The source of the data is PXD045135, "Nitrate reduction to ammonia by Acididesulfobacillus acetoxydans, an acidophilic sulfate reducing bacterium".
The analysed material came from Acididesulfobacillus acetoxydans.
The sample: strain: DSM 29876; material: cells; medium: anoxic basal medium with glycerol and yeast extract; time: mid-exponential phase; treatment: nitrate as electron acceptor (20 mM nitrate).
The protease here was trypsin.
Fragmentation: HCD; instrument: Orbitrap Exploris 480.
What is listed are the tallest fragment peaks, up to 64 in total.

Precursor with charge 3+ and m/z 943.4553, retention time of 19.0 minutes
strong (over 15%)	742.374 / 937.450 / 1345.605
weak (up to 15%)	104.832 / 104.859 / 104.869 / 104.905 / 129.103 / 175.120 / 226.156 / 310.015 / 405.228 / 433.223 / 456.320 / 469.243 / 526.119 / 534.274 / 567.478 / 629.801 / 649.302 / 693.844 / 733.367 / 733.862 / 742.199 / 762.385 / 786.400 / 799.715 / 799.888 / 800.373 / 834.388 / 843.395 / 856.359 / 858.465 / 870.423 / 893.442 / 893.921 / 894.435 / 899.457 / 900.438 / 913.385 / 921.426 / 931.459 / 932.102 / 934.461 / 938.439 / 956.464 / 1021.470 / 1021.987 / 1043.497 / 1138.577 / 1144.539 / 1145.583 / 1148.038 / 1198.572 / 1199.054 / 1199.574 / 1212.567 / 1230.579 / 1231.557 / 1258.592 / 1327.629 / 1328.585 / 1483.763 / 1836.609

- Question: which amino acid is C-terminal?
  It is arginine (R).

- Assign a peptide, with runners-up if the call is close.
    EFRPLSQEQDDPKNTSGHLDEMVR, probability 0.99

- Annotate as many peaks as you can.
  175.12 is y(1); 226.16 is int. PK; 405.23 is y(3); 433.22 is b(3); 534.27 is y(4); 629.80 is y(11)^2; 649.30 is y(5); 693.84 is y(12)^2; 733.37 is y(13)-H2O^2; 733.86 is y(13)-NH3^2; 742.37 is y(13)^2; 762.39 is y(6); 799.89 is y(14)^2; 834.39 is b(14)-NH3^2; 858.47 is b(7); 893.44 is b(15)^2; 899.46 is y(7); 900.44 is y(23)^3; 921.43 is y(16)^2; 937.45 is precursor-H2O^3; 956.46 is y(8); 1043.50 is y(9); 1144.54 is y(10); 1148.04 is b(20)^2; 1198.57 is y(21)^2; 1212.57 is b(21)^2; 1230.58 is b(10); 1258.59 is y(11); 1327.63 is b(23)^2; 1328.59 is b(11)-NH3; 1345.61 is b(11); 1483.76 is y(13)